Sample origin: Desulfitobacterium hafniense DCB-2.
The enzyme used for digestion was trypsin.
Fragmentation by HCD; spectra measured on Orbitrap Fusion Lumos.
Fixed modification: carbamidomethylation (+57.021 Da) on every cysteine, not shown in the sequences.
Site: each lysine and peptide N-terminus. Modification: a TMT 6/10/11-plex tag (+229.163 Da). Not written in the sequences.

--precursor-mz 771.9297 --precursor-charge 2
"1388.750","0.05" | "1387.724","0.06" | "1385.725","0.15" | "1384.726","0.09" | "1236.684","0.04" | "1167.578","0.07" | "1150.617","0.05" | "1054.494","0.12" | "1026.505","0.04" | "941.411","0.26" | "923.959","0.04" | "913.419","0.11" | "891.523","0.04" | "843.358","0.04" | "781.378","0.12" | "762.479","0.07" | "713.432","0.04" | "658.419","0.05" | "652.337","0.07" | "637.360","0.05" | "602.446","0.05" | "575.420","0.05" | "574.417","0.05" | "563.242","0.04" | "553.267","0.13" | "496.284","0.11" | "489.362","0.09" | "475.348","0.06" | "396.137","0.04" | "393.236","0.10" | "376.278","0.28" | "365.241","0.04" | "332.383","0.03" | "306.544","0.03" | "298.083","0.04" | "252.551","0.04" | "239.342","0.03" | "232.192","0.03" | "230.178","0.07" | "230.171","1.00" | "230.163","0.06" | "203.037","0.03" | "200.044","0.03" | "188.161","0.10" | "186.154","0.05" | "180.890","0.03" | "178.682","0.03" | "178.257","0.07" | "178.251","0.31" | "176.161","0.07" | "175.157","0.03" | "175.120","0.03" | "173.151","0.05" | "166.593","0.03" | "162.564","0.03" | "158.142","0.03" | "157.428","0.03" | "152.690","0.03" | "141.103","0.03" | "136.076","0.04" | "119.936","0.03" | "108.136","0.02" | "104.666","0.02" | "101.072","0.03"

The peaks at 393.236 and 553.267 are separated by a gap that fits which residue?
A gap of 160.031 fits cysteine (C) with carbamidomethylation, residue mass 160.031.

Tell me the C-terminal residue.
That is lysine (K).

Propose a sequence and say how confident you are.
YCVECILK [high, 99%]

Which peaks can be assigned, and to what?
136.076,imm Y
230.171,whole tag
365.241,a1
376.278,y1
393.236,b1
489.362,y2
553.267,b2
602.446,y3
652.337,b3
762.479,y4
781.378,b4
891.523,y5
913.419,a5
941.411,b5
1026.505,a6
1054.494,b6
1150.617,y7
1167.578,b7